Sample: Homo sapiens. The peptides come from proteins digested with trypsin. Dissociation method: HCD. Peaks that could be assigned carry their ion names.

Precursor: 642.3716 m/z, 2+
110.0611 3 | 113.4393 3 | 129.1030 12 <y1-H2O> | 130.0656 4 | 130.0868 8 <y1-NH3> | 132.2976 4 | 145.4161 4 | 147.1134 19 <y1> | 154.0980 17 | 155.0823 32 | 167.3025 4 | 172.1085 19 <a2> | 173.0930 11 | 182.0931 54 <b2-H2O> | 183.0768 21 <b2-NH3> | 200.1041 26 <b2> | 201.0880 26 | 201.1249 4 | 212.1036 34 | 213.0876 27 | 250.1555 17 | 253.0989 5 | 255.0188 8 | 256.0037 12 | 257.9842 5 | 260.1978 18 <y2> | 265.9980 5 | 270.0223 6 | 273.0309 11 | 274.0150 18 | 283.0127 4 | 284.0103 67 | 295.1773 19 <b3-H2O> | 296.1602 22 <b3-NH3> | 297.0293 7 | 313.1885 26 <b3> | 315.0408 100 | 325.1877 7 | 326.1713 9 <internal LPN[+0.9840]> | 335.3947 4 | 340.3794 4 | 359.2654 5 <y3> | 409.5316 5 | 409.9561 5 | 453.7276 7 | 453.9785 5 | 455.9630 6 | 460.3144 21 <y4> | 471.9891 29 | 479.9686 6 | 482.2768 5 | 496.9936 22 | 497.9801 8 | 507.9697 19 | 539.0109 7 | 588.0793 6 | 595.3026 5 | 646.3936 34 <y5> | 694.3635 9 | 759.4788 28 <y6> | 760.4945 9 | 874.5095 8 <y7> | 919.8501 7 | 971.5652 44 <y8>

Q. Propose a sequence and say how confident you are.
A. {"QALPN[+0.9840]IWTVLK": 0.99}

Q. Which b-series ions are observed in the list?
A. b2 and b3.